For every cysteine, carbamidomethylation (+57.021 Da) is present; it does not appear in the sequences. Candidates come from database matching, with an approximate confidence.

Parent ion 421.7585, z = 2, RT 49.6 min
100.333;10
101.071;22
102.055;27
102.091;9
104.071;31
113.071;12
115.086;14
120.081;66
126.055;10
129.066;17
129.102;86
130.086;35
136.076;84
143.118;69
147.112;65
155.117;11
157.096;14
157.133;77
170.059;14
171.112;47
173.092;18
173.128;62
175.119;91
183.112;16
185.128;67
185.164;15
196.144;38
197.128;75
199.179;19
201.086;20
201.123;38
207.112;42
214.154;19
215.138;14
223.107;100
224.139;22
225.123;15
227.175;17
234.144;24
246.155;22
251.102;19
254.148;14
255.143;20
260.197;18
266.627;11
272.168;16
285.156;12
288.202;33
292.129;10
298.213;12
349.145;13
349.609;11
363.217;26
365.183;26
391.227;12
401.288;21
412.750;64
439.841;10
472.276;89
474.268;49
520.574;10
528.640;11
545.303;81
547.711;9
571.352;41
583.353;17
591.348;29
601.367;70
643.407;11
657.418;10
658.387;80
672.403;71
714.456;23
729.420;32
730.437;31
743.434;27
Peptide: LALAVEAR
Reliability: 98%
PTMs: none
Elemental formula: C37H67N11O11
Mass error: +0.3 ppm
Explained intensity: 24%
Cleavages seen: 6 of 7
Protein match: Conserved oligomeric Golgi complex subunit 4 (AXG93_1774s1140, A0A176W1R8)
Organism: Marchantia polymorpha
Residues whose order the peaks leave open: V5-E6
Peak labels:
102.055 → E immonium
157.133 → a2+
175.119 → y1+
185.128 → b2+
246.155 → y2+
298.213 → b3+
412.750 → p-H2O++
474.268 → y4+
545.303 → y5+
658.387 → y6+
729.420 → y7+

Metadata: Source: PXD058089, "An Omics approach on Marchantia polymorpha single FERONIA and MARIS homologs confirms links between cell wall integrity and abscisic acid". The sample is from Marchantia polymorpha. Sample conditions: run type: fraction series; material: thallus with rhizoids; pooled conditions: Tak-1, Tak-2, Mpfer-1, Mpmri-1; extract: strong cation exchange fractionation; fraction: SCX fraction 6. Proteins were proteolysed with trypsin. The peptide ions were fragmented by HCD; the mass spectrometer was Q Exactive Plus.